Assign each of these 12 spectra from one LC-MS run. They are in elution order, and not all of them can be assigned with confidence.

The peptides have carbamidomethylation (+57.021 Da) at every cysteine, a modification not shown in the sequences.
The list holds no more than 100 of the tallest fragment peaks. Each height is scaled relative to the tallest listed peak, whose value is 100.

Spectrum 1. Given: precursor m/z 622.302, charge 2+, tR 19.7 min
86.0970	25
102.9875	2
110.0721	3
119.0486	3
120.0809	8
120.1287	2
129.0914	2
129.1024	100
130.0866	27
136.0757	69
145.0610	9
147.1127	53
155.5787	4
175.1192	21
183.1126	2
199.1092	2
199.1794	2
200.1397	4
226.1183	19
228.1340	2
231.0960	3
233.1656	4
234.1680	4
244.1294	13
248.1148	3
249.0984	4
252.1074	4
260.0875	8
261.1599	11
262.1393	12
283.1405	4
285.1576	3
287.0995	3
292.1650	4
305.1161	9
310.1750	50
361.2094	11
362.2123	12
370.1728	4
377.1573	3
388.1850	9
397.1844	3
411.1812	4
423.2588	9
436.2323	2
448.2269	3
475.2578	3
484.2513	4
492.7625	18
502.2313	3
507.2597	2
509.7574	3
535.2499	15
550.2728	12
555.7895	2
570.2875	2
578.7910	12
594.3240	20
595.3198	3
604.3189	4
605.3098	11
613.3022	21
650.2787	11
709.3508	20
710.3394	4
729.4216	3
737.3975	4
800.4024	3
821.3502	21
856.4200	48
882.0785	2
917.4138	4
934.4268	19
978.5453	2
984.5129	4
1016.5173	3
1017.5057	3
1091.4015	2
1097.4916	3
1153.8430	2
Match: SGDKFN[Deamidated]GNLYK
Confidence in the match: confident, 99%
PTMs: deamidation on N6
Bonds covered: 9 of 10
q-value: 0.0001
Protein's organism: Psylliodes chrysocephalus
Precursor neutral mass: 1242.589 Da
Fragment assignments:
129.10 → y(1)-H2O
136.08 → imm Y
147.11 → y(1)
310.18 → y(2)
856.42 → y(7)
130.09 → y(1)-NH3
86.10 → imm L/I
821.35 → b(8)
613.30 → p-H2O 2+
709.35 → y(6)
594.32 → y(5)
934.43 → b(9)
492.76 → y(8) 2+
535.25 → b(5)
244.13 → internal DK
578.79 → y(10) 2+
550.27 → y(9) 2+
650.28 → b(6)
145.06 → b(2)
423.26 → y(3)
388.19 → b(4)
120.08 → imm F
260.09 → b(3)
292.17 → y(2)-H2O
200.14 → internal NL-CO
484.25 → y(8)-NH3 2+
411.18 → b(8) 2+
984.51 → y(8)
370.17 → b(4)-H2O
285.16 → internal GNL
1097.49 → b(10)
287.10 → internal N[Deamidated]GN
507.26 → a(5)
228.13 → internal NL

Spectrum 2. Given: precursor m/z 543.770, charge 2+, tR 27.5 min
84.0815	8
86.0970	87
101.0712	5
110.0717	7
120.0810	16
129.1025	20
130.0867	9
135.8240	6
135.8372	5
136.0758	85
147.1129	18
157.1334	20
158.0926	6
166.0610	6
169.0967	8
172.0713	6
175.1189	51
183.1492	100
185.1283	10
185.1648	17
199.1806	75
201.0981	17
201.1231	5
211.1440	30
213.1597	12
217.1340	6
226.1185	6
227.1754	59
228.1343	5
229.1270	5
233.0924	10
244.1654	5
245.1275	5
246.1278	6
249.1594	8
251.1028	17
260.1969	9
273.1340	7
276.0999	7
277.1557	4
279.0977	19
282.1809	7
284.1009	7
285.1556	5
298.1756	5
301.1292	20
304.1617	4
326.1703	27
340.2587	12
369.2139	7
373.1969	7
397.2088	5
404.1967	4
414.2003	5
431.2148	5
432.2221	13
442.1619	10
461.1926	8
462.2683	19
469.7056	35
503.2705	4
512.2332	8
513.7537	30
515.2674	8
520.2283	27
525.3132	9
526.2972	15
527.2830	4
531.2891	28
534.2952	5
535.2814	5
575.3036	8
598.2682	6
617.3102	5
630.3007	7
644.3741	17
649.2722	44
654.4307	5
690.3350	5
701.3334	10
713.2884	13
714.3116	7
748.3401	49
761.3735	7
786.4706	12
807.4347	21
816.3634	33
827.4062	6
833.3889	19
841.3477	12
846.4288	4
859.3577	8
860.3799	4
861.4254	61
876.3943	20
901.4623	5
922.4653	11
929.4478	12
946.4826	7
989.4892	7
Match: YDYLVQER at M+1
Confidence in the match: confident, 98%
PTMs: none
Bonds covered: 7 of 7
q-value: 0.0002
Protein's organism: Psylliodes chrysocephalus
Precursor neutral mass: 1085.525 Da (M+1 peak)
Fragment assignments:
86.10 → imm L/I
136.08 → imm Y
175.12 → y(1)
531.29 → y(4)
807.43 → y(6)
279.10 → b(2)
251.10 → a(2)
644.37 → y(5)
432.22 → y(3)
922.47 → y(7)
442.16 → b(3)
158.09 → y(1)-NH3
101.07 → imm Q
304.16 → y(2)

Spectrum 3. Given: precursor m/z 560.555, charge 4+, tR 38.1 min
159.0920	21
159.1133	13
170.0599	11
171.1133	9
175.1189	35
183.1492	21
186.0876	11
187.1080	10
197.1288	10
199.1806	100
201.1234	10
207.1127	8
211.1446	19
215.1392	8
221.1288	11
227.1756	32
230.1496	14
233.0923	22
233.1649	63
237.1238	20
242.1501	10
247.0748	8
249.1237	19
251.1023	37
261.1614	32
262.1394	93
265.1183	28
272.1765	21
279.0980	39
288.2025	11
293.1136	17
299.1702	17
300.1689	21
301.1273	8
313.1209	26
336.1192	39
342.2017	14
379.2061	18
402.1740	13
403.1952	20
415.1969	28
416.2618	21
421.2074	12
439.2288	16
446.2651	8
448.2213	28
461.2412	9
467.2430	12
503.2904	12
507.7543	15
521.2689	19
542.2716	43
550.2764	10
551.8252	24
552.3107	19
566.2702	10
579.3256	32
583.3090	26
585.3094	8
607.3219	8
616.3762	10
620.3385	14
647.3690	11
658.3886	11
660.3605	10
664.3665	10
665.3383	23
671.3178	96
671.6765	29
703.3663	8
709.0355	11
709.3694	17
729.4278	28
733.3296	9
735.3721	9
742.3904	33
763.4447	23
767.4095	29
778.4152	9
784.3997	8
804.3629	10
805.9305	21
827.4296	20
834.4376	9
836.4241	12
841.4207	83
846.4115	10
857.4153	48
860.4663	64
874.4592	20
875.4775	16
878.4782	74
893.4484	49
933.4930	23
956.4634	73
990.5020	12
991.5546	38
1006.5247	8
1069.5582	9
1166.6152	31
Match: LLTYHSQTKPLVDYYQIR at M+1
Confidence in the match: confident, 99%
PTMs: none
Bonds covered: 12 of 17
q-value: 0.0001
Protein's organism: Psylliodes chrysocephalus
Precursor neutral mass: 2238.191 Da (M+1 peak)
Fragment assignments:
199.18 → a(2)
857.42 → y(6)
175.12 → y(1)
742.39 → y(5)
227.18 → b(2)
579.33 → y(4)
1166.62 → y(9)
583.31 → y(14) 3+
416.26 → y(3)
805.93 → y(13) 2+
874.46 → y(14) 2+
709.37 → y(17) 3+ 13C
288.20 → y(2)
709.04 → y(17) 3+
1069.56 → y(8)
1006.52 → y(16) 2+

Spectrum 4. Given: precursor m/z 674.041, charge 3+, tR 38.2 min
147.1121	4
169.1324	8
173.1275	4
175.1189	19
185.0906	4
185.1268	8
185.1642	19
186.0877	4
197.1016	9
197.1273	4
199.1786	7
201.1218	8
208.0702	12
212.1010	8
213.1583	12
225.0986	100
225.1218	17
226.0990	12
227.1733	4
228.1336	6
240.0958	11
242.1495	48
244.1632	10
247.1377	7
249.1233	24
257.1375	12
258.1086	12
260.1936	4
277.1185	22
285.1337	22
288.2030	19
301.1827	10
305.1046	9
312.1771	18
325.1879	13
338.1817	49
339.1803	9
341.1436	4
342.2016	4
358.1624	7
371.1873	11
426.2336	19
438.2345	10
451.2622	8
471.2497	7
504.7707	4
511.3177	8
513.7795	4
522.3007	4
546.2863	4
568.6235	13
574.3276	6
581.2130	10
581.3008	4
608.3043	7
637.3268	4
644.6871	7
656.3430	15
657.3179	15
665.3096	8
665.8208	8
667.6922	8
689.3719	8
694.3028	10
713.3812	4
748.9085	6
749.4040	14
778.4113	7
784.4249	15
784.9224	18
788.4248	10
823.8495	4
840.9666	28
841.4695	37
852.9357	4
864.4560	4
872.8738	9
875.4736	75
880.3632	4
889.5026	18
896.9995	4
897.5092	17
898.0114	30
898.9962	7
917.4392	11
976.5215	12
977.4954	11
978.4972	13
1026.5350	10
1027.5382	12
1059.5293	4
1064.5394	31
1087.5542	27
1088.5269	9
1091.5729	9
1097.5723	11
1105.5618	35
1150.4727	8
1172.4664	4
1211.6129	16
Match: SHILAASQIAHTVSTSLGPK at M+2
Confidence in the match: confident, 99%
PTMs: none
Bonds covered: 11 of 19
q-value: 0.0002
Protein's organism: Psylliodes chrysocephalus
Precursor neutral mass: 2019.101 Da (M+2 peak)
Fragment assignments:
225.10 → b(2)
338.18 → b(3)
242.15 → y(5)-H2O 2+
841.47 → y(17) 2+ 13C
898.01 → y(18) 2+ 13C
840.97 → y(17) 2+
889.50 → y(9)
784.92 → y(16) 2+ 13C
897.51 → y(18) 2+
784.42 → y(16) 2+
749.40 → y(15) 2+ 13C
301.18 → y(3)
244.16 → y(2)
197.10 → a(2)
451.26 → b(4)
667.69 → p-NH3 3+
689.37 → y(7)
748.91 → y(15) 2+
522.30 → b(5)
713.38 → y(14) 2+
147.11 → y(1)
504.77 → y(10)-H2O 2+
513.78 → y(10) 2+

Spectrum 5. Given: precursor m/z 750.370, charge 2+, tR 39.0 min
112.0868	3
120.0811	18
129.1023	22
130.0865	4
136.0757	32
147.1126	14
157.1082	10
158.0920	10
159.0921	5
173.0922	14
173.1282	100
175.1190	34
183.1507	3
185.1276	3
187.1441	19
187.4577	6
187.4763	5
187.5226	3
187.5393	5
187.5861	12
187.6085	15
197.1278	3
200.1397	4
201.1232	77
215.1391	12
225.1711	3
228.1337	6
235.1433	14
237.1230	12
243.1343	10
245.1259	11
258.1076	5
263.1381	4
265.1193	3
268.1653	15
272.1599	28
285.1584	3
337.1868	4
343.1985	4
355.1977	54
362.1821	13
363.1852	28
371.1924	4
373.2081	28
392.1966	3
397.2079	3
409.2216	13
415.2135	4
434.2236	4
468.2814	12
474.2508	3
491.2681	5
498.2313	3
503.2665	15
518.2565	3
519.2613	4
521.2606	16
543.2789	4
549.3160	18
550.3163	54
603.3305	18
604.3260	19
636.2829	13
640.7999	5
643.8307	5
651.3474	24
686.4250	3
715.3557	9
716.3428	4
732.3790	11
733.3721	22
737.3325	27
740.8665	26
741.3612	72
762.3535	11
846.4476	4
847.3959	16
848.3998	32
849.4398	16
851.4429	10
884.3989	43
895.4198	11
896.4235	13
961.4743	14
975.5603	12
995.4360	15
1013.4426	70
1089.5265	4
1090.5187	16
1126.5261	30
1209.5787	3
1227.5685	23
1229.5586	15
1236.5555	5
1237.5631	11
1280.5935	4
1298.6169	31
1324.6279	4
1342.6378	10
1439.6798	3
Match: SIATIEFTDSASEK at M+1
Confidence in the match: confident, 99%
PTMs: none
Bonds covered: 11 of 13
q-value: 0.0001
Protein's organism: Psylliodes chrysocephalus
Precursor neutral mass: 1498.725 Da (M+1 peak)
Fragment assignments:
173.13 → a(2)
201.12 → b(2)
1013.44 → y(9)
355.20 → b(4)-H2O
884.40 → y(8)
1298.62 → y(12)
1126.53 → y(10)
363.19 → y(3)
272.16 → b(3)
373.21 → b(4)
737.33 → y(7)
740.87 → p-H2O 2+
1227.57 → y(11)
129.10 → y(1)-H2O
187.14 → internal TI-CO
120.08 → imm F
521.26 → y(5)
995.44 → y(9)-H2O
173.09 → internal AT
147.11 → y(1)
636.28 → y(6)
468.28 → b(5)-H2O
215.14 → internal TI
243.13 → internal IE
640.80 → y(12)-H2O 2+
434.22 → y(4)
130.09 → y(1)-NH3
1280.59 → y(12)-H2O
197.13 → internal TI-H2O
185.13 → internal IA

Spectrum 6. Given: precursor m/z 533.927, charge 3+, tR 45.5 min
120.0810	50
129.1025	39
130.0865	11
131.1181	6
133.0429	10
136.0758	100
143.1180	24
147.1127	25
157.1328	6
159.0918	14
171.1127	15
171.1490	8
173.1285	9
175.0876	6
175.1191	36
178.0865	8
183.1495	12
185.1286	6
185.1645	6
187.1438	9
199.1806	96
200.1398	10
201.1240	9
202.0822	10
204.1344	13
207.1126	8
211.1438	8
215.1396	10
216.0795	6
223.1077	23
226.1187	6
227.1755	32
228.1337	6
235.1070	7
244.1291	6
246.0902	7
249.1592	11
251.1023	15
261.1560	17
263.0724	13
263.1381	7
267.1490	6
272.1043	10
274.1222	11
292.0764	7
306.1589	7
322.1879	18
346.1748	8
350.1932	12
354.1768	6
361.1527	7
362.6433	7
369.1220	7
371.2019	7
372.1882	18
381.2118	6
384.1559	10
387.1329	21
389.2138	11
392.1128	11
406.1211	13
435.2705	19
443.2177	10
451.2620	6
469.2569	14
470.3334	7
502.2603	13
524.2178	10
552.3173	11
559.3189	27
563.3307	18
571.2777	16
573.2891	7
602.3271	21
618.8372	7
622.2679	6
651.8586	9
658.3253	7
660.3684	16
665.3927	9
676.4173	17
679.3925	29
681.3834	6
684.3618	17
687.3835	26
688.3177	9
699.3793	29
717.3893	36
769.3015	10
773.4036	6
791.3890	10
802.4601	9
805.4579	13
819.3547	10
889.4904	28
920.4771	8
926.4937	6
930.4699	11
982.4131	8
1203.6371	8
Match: YSLCMNIGTGIQNK at M+1
Confidence in the match: confident, 99%
PTMs: only the fixed ones
Bonds covered: 9 of 13
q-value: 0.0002
Protein's organism: Psylliodes chrysocephalus
Precursor neutral mass: 1598.759 Da (M+1 peak)
Fragment assignments:
136.08 → imm Y
129.10 → y(1)-H2O
717.39 → y(7)
699.38 → y(7)-H2O
559.32 → y(5)
147.11 → y(1)
223.11 → a(2)
372.19 → y(3)-NH3
261.16 → y(2)
660.37 → y(6)
251.10 → b(2)
406.12 → internal CMN
350.19 → y(7)-H2O 2+
389.21 → y(3)
130.09 → y(1)-NH3
524.22 → b(4)
769.30 → b(6)
133.04 → imm C(cam)
346.17 → b(3)-H2O
361.15 → internal SLC
371.20 → y(3)-H2O
244.13 → y(2)-NH3

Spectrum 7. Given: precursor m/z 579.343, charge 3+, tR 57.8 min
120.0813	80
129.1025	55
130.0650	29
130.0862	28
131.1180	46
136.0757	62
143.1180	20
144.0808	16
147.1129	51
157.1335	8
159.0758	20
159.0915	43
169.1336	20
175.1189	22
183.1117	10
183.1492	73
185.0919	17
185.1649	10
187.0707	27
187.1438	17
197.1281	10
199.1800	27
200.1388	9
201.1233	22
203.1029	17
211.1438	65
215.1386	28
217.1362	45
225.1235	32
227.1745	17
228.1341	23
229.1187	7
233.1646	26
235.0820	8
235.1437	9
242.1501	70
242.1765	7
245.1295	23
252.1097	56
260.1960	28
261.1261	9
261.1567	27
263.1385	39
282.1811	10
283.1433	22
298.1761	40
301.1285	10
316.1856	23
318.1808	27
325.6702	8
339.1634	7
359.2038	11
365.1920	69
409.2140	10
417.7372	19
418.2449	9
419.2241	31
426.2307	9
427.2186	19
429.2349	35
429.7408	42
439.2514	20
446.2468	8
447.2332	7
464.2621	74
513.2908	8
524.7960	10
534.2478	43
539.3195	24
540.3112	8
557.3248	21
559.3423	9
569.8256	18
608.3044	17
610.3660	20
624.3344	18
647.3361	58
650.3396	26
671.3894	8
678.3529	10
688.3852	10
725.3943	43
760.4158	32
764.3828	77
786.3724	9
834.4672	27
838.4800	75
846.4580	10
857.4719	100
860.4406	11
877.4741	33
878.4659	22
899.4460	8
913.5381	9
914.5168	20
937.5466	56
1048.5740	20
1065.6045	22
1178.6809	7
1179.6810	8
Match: IQTTLLQVLDNHVIK at M+1
Confidence in the match: confident, 99%
PTMs: none
Bonds covered: 9 of 14
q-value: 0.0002
Protein's organism: Psylliodes chrysocephalus
Precursor neutral mass: 1735.007 Da (M+1 peak)
Fragment assignments:
838.48 → y(7)
464.26 → internal NHVI
242.15 → b(2)
937.55 → y(8)
129.10 → y(1)-H2O
147.11 → y(1)
725.39 → y(6)
298.18 → internal TTL-H2O
225.12 → b(2)-NH3
130.09 → y(1)-NH3
260.20 → y(2)
539.32 → b(5)-H2O
316.19 → internal TTL
1065.60 → y(9)
557.32 → b(5)
1048.57 → y(9)-NH3
610.37 → y(5)
427.22 → b(4)-NH3
524.80 → y(9)-NH3 2+
426.23 → b(4)-H2O
1179.68 → y(10) 13C
1178.68 → y(10)

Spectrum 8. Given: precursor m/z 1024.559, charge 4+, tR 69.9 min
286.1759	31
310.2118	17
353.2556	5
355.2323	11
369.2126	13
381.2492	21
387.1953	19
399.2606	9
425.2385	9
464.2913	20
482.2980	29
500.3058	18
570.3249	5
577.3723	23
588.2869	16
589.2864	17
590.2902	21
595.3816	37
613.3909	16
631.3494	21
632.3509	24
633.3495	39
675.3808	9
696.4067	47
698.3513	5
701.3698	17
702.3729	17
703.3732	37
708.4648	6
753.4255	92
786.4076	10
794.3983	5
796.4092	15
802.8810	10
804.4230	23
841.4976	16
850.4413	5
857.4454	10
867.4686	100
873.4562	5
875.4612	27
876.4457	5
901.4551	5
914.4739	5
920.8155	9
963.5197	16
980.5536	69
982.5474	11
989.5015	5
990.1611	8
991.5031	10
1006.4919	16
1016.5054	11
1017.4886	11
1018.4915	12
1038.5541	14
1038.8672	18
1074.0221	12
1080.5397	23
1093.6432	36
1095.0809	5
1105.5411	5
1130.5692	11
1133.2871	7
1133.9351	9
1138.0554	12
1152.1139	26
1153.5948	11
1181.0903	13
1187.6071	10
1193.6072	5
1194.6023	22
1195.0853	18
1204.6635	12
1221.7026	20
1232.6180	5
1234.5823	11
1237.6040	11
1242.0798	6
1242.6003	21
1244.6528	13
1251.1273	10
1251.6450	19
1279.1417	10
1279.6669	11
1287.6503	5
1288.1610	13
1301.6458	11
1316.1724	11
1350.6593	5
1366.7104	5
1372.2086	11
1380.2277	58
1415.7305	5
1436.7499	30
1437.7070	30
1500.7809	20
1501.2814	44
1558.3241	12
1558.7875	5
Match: LATITIIDPATGKQETVQGHIDPSSGQIQILNGPVIDPR at M+2
Confidence in the match: probable, 85%
Next best: anything else (unlikely, 15%)
PTMs: none
Bonds covered: 16 of 38
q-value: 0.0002
Protein's organism: Psylliodes chrysocephalus
Precursor neutral mass: 4094.207 Da (M+2 peak)
Fragment assignments:
867.47 → y(8)
753.43 → y(7)
980.55 → y(9)
1380.23 → b(27) 2+
696.41 → y(6)
1501.28 → b(29) 2+ 13C
595.38 → b(6)-H2O
1093.64 → y(10)
286.18 → b(3)
1436.75 → b(28) 2+
482.30 → b(5)-H2O
1152.11 → b(22) 2+
381.25 → b(4)-H2O
1221.70 → y(11)
1500.78 → b(29) 2+
387.20 → y(3)
500.31 → b(5)
310.21 → internal PVI
613.39 → b(6)
841.50 → b(8)
963.52 → y(9)-NH3
1038.55 → b(30) 3+
1288.16 → b(25) 2+ 13C
1204.66 → y(11)-NH3
1316.17 → b(26) 2+
355.23 → internal IQI
1279.14 → b(25)-NH3 2+
425.24 → y(8)-H2O 2+
399.26 → b(4)
1133.29 → b(33) 3+
708.46 → b(7)-H2O
850.44 → y(8)-NH3
1287.65 → b(25) 2+

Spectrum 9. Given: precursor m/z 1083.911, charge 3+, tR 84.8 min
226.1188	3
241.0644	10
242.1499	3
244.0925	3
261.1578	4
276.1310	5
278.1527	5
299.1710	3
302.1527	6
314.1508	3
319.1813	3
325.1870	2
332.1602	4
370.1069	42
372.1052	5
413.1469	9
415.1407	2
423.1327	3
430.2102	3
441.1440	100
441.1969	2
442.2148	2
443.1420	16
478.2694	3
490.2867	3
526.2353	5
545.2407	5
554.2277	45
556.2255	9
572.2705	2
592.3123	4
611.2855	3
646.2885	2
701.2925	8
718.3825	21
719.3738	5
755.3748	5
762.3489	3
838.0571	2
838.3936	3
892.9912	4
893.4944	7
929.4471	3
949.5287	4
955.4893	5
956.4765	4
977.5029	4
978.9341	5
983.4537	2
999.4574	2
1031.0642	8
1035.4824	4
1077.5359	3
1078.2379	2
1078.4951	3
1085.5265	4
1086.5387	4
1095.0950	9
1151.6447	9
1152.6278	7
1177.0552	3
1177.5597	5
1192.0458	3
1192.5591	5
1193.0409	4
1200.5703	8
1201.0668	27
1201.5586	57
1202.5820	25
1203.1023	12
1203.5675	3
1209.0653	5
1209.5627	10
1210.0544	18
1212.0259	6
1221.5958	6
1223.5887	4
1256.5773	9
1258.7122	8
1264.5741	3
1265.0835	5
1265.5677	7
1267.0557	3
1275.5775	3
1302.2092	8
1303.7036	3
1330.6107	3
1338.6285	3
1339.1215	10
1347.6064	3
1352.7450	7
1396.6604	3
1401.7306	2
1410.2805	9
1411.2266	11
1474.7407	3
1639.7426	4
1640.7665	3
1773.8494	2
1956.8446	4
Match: MGLQDTSLTLQYLSCLRPNIIIPMTLEK at M+1
Confidence in the match: probable, 90%
PTMs: only the fixed ones
Bonds covered: 12 of 27
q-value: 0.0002
Protein's organism: Psylliodes chrysocephalus
Precursor neutral mass: 3248.711 Da (M+1 peak)
Fragment assignments:
718.38 → y(6)
1095.10 → y(18) 2+
1410.28 → y(24) 2+
1151.64 → y(19) 2+
1302.21 → y(22) 2+
1031.06 → y(17) 2+
1258.71 → y(21) 2+
893.49 → y(15) 2+ 13C
1352.75 → y(23) 2+
302.15 → b(3)
545.24 → b(5)
949.53 → y(16) 2+
892.99 → y(15) 2+
430.21 → b(4)
490.29 → y(4)
929.45 → b(9)-H2O
646.29 → b(6)
1401.73 → y(24)-NH3 2+

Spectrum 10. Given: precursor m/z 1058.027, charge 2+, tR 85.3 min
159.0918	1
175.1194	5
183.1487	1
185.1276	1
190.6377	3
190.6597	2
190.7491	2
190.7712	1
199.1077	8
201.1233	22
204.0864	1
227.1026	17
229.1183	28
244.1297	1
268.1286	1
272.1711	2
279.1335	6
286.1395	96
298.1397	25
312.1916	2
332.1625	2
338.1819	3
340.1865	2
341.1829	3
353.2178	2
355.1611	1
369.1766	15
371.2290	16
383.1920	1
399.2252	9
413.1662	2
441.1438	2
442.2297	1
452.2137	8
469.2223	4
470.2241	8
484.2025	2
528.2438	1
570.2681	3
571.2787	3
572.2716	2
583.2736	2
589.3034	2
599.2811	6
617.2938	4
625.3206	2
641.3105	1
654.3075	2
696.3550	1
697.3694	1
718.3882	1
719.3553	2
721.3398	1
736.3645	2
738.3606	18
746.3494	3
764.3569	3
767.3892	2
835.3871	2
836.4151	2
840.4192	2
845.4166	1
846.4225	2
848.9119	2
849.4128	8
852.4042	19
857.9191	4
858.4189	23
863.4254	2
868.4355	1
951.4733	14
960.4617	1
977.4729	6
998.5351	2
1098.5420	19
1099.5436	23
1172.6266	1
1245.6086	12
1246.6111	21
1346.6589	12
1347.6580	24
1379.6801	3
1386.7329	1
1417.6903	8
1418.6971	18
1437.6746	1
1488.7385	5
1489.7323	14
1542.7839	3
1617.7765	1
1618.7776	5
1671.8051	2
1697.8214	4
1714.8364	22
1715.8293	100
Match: DIGIPEAATFFVNPATMYR at M+2
Confidence in the match: confident, 99%
PTMs: none
Bonds covered: 17 of 18
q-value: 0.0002
Protein's organism: Psylliodes chrysocephalus
Precursor neutral mass: 2114.039 Da (M+2 peak)
Fragment assignments:
1715.83 → y(15) 13C
286.14 → b(3)
229.12 → b(2)
298.14 → internal PEA
1347.66 → y(11) 13C
1099.54 → y(9) 13C
858.42 → y(15) 2+ 13C
1714.84 → y(15)
201.12 → a(2)
1246.61 → y(10) 13C
852.40 → y(7)
1098.54 → y(9)
738.36 → y(6)
1418.70 → y(12) 13C
227.10 → internal PE
371.23 → a(4)
369.18 → internal PEAA
1489.73 → y(13) 13C
951.47 → y(8)
1245.61 → y(10)
1346.66 → y(11)
399.23 → b(4)
1417.69 → y(12)
849.41 → y(15)-NH3 2+
470.22 → internal PEAAT
199.11 → internal PE-CO
1488.74 → y(13)
175.12 → y(1)
1618.78 → y(14) 13C
617.29 → internal PEAATF
469.22 → y(3)
857.92 → y(15) 2+
1697.82 → y(15)-NH3
570.27 → y(4)
338.18 → y(2)
835.39 → y(7)-NH3
736.36 → y(13)-NH3 2+
848.91 → y(15)-H2O 2+
340.19 → internal IPE
767.39 → b(8)
625.32 → b(6)
268.13 → b(3)-H2O
696.36 → b(7)
244.13 → internal AAT
641.31 → y(5)
721.34 → y(6)-NH3
1617.78 → y(14)
868.44 → b(9)

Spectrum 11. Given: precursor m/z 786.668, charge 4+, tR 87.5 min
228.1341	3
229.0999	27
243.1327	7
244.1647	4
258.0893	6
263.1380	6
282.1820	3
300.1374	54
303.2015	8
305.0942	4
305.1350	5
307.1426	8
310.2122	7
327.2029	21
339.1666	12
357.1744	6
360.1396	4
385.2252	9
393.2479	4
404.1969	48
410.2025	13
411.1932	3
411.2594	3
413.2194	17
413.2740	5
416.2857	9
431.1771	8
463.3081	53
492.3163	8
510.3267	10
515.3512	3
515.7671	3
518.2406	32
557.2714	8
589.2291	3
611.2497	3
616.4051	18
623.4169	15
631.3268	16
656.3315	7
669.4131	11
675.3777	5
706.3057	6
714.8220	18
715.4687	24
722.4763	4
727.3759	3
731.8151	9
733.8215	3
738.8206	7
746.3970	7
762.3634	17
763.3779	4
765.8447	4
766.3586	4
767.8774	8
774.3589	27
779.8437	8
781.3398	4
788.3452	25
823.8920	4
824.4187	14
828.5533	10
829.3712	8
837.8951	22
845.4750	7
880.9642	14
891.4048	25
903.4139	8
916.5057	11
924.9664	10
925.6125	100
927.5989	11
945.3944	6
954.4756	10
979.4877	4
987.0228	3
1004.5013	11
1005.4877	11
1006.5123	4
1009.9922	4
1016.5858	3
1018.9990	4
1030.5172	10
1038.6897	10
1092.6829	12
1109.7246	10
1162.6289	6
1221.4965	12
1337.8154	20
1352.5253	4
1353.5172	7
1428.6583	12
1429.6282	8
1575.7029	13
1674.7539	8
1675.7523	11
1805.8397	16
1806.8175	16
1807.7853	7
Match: VNLIGEHTDYNDGFVMPMALPLVTVIVGK at M+1
Confidence in the match: confident, 99%
PTMs: none
Bonds covered: 15 of 28
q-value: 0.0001
Protein's organism: Psylliodes chrysocephalus
Precursor neutral mass: 3142.643 Da (M+1 peak)
Fragment assignments:
925.61 → y(9)
300.14 → internal PMA
463.31 → y(9) 2+
788.35 → b(14) 2+
715.47 → y(7)
837.90 → b(15) 2+
327.20 → b(3)
1337.82 → y(13)
616.41 → y(6)
714.82 → b(13) 2+
413.22 → internal PMAL
1805.84 → b(16)
1575.70 → b(14)
1092.68 → y(11)-NH3
1428.66 → b(13)
1675.75 → b(15) 13C
669.41 → y(13) 2+
1109.72 → y(11)
510.33 → internal PLVTV
1038.69 → y(10)
828.55 → y(8)
416.29 → y(4)
431.18 → internal MPMA
779.84 → b(14)-NH3 2+
303.20 → y(3)
1674.75 → b(15)
829.37 → b(15)-NH3 2+
903.41 → b(16) 2+
310.21 → internal PLV
746.40 → b(7)-NH3
706.31 → b(13)-NH3 2+
413.27 → internal LVTV
360.14 → internal MPM
979.49 → b(9)
411.26 → internal PLVT
515.35 → y(5)
282.18 → internal ALP

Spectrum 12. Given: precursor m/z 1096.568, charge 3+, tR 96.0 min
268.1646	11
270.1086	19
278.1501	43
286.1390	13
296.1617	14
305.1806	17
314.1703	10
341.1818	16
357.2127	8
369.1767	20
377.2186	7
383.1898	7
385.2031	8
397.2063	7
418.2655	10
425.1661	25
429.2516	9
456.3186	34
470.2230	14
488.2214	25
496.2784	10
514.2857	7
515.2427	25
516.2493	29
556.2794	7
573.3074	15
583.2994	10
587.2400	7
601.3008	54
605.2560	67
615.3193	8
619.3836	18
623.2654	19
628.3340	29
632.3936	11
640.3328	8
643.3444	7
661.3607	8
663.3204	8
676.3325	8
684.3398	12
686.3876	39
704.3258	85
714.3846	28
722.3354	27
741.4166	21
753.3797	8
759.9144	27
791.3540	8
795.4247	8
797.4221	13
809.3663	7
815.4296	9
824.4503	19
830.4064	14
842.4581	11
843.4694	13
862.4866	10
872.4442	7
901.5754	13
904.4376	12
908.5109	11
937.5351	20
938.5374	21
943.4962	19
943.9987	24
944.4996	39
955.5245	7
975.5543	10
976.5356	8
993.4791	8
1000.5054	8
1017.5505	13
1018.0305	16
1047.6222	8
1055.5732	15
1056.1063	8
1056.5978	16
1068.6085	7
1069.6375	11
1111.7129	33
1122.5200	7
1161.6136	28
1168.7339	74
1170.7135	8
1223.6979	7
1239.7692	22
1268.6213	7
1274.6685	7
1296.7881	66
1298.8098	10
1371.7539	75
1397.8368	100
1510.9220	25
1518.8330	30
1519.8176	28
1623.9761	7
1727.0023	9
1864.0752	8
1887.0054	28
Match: Q[Deamidated]TDPPTVSIAELFPDGVFPIGEIQDYPLVK at M+1
Confidence in the match: possible, 60%
Next best: QTDPPTVSIAELFPDGVFPIGEIQDYPLVK at M+2 (unlikely, 30%)
Either deamidation, or the instrument picked a heavier isotope.
Protein's organism: Psylliodes chrysocephalus
Precursor neutral mass: 3286.682 Da (M+1 peak)
Fragment assignments under the best match:
1371.75 → y(12)
278.15 → internal PPT-H2O
686.39 → y(12) 2+
944.50 → y(17) 2+ 13C
456.32 → y(4)
1518.83 → y(13)
516.25 → internal PDGVF
1161.61 → y(10)
1519.82 → y(28)-H2O 2+
1887.01 → y(17)
759.91 → y(13) 2+
722.34 → b(7)-H2O
425.17 → b(4)-H2O
944.00 → y(17) 2+
369.18 → internal PDGV
623.27 → b(6)-H2O
270.11 → internal PDG
619.38 → y(5)
296.16 → internal PPT
1017.55 → y(18) 2+
268.16 → internal PIG
314.17 → internal IAE
975.55 → y(8)
993.48 → b(10)-H2O
809.37 → b(8)-H2O
1122.52 → b(11)-H2O
397.21 → internal PIGE

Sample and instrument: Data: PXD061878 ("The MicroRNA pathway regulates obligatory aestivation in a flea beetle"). Sampled organism(s): Psylliodes chrysocephalus. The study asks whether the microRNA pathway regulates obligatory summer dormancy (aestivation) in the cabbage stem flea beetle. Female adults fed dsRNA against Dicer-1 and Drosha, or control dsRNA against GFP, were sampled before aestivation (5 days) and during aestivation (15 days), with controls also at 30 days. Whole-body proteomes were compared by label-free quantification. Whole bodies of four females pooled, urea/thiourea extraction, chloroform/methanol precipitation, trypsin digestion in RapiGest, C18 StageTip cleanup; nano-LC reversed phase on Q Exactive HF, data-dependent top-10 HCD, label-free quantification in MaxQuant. The sample: material: whole body, adult females (pool of 4). The protease here was trypsin. The technique used to fragment the peptides was HCD.